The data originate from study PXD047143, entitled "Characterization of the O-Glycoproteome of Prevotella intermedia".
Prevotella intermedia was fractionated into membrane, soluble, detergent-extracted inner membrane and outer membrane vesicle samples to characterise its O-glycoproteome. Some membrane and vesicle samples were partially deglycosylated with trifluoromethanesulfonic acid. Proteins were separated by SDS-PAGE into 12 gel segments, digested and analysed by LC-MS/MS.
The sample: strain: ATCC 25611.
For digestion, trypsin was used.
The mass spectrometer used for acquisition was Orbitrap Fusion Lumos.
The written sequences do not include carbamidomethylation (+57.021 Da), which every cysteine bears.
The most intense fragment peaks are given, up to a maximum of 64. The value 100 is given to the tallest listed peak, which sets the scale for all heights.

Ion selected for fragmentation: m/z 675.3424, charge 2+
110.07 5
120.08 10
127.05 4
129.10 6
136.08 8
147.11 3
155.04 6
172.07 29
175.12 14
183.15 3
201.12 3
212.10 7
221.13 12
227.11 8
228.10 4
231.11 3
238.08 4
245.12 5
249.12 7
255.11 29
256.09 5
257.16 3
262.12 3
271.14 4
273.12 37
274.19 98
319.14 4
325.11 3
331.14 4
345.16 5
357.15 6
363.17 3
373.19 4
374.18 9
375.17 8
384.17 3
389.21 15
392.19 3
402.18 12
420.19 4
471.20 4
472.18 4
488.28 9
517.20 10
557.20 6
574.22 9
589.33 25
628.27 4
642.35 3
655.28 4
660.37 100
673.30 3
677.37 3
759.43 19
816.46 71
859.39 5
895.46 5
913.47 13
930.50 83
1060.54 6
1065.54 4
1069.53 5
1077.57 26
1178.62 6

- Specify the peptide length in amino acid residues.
  Length: 13 residues.

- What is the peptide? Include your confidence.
  GNTFNGVATVDVR
P(correct): 0.99

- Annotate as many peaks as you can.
  * 120.08 = imm. F
* 155.04 = b2-NH3
* 172.07 = b2
* 175.12 = y1
* 201.12 = int. TV
* 221.13 = int. TF-CO
* 231.11 = int. TF-H2O
* 245.12 = a3
* 249.12 = int. TF
* 255.11 = b3-H2O
* 256.09 = b3-NH3
* 257.16 = y2-NH3
* 262.12 = int. FN
* 271.14 = int. NGV
* 273.12 = b3
* 274.19 = y2
* 319.14 = int. FNG
* 345.16 = int. NTF-H2O
* 363.17 = int. NTF
* 389.21 = y3
* 392.19 = a4
* 402.18 = b4-H2O
* 420.19 = b4
* 488.28 = y4
* 517.20 = b5-NH3
* 574.22 = b6-NH3
* 589.33 = y5
* 642.35 = y6-H2O
* 660.37 = y6
* 673.30 = b7-NH3
* 759.43 = y7
* 816.46 = y8
* 913.47 = y9-NH3
* 930.50 = y9
* 1060.54 = y10-NH3
* 1077.57 = y10
* 1178.62 = y11

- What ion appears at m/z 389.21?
  m/z 389.21 corresponds to y3, i.e. the last 3 residues (DVR), charge 1+.

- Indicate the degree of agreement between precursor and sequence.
  Calculated m/z: 675.3440; error: -2.4 ppm.

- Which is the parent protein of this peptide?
  TonB-dependent receptor plug domain protein/RagA protein (PIOMA14_I_1589, A0A0S3UKS1), residues 506 to 518; number of other genes with the same peptide: 12.

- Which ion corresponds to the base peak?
  m/z 660.37: y6, the last 6 residues (ATVDVR), charge 1+.